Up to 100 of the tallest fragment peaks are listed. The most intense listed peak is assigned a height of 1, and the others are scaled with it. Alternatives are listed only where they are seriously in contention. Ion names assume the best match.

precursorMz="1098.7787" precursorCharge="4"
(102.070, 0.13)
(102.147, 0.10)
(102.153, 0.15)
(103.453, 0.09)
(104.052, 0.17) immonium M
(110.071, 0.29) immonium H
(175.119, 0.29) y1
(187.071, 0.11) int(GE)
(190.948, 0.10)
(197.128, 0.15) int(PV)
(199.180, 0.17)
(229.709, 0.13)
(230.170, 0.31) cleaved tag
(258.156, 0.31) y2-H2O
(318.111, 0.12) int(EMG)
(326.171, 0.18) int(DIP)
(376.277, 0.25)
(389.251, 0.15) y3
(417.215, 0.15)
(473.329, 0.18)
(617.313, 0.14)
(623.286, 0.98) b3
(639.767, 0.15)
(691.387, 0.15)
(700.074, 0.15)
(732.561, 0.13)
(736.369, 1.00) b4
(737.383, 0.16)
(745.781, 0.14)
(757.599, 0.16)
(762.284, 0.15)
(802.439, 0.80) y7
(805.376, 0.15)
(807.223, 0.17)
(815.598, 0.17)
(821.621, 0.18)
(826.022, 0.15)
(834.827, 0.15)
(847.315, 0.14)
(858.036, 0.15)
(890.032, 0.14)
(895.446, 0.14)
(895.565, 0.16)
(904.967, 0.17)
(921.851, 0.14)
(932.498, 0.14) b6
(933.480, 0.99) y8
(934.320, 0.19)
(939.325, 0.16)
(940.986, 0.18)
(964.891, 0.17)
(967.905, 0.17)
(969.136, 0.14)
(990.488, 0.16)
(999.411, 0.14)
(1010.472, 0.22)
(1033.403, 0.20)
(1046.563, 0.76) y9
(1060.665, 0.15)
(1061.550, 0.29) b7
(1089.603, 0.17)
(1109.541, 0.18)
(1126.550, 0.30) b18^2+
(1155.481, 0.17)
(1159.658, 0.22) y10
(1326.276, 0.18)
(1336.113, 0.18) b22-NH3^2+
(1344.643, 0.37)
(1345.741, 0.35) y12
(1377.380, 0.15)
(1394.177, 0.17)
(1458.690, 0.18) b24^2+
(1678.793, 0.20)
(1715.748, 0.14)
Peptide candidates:
- (+229.16)-YDDIPVEATGNNC(+57.02)PPHIESFSDVEMGEIIMGNIELTR	probable, 90%
Monoisotopic mass: 4391.0599 Da | Precursor mass error: +5.9 ppm | Backbone bonds with an ion: 13 of 36 | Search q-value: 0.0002 | Residues the ladder does not order: Y1-D3, P5-V6, A8-E18, S19-E24, G26-E27, G31-E34, L35-T36

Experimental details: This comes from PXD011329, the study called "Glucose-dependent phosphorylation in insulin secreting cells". The biological material was derived from Rattus norvegicus. Cleavage enzyme: trypsin. Spectra were acquired on LTQ Orbitrap Elite.